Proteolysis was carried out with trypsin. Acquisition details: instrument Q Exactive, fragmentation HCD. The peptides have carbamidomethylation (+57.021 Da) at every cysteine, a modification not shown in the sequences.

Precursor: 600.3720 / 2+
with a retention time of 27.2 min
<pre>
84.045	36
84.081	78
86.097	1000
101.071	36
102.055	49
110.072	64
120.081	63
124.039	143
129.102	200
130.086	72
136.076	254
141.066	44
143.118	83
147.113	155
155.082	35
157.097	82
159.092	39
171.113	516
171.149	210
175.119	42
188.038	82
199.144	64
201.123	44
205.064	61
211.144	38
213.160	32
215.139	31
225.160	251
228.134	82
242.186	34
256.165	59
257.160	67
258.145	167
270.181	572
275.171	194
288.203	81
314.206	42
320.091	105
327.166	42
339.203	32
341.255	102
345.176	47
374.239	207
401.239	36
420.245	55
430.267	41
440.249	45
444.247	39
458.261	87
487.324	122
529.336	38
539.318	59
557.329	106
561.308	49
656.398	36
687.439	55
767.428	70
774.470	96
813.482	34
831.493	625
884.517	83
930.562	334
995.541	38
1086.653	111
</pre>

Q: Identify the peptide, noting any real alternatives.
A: IGVVGSSLLVQK (confident, 99%)

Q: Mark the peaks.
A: immonium Q-NH3 84.045, immonium K-NH3 84.081, immonium L/I 86.097, immonium Q 101.071, y1-H2O 129.102, y1-NH3 130.086, a2 143.118, y1 147.113, int. GV 157.097, b2 171.113, int. VV-CO 171.149, int. VV 199.144, int. SL 201.123, int. LV 213.160, int. VQ 228.134, a3 242.186, int. GVV 256.165, y2-H2O 257.160, y2-NH3 258.145, b3 270.181, y2 275.171, int. SLL 314.206, int. GSSL 345.176, y3 374.239, int. SSLL 401.239, y4 487.324, y6 687.439, y7 774.470, y8-H2O 813.482, y8 831.493, y9 930.562, y11 1086.653

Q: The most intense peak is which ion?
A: m/z 86.097, ion immonium L/I, the immonium ion of leucine or isoleucine.

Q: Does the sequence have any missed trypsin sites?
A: No missed cleavages.

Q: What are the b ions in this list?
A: b2 and b3.